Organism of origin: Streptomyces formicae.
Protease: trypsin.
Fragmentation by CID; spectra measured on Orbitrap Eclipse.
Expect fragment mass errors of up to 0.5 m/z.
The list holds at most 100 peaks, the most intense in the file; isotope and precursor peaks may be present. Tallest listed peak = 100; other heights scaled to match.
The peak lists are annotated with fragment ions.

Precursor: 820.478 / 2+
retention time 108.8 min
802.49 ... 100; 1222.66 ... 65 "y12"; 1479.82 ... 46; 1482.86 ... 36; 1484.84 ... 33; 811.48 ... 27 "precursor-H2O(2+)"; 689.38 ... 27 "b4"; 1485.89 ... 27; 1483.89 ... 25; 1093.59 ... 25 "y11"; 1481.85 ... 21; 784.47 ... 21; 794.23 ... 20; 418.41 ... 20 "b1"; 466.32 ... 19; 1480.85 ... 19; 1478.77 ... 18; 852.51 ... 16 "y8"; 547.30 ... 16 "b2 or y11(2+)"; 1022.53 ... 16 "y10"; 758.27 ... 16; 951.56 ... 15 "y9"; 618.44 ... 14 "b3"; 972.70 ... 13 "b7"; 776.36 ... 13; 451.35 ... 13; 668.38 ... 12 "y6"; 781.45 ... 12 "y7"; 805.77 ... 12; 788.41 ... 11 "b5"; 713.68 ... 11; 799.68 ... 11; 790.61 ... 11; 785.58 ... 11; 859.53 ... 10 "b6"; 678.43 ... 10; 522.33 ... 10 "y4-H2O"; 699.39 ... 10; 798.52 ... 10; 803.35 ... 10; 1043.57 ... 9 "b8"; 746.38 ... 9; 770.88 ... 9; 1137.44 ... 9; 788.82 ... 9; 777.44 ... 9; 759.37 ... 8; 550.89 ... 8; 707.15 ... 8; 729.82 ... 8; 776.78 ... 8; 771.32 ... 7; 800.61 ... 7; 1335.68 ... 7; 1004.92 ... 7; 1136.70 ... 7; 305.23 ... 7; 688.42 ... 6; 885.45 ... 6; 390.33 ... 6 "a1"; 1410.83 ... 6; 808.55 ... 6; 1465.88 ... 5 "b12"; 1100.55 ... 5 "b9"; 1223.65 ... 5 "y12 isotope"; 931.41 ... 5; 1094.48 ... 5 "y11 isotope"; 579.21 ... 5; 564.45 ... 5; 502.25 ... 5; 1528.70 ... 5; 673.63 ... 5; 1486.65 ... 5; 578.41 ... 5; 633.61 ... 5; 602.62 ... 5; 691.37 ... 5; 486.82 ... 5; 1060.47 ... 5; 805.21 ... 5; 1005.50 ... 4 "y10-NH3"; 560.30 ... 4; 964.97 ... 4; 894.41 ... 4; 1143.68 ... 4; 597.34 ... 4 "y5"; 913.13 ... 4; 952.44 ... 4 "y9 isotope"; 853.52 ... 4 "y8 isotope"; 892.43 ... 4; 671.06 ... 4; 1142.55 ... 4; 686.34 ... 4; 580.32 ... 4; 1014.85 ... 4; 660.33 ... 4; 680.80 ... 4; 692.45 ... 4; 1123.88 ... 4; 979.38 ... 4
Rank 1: [TMTpro]-IEAAVALAGFFAR - 99%
Modifications: a TMTpro tag on the N-terminus | Molecular formula: C71[13C]7H123N17[15N]2O19 | Share of listed intensity explained: 31% | Bond coverage: 10 of 12 | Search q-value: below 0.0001 | Protein: Putative cytochrome P450 hydroxylase (KY5_6077, A0A291QI25) | Observed mass: 1638.941 Da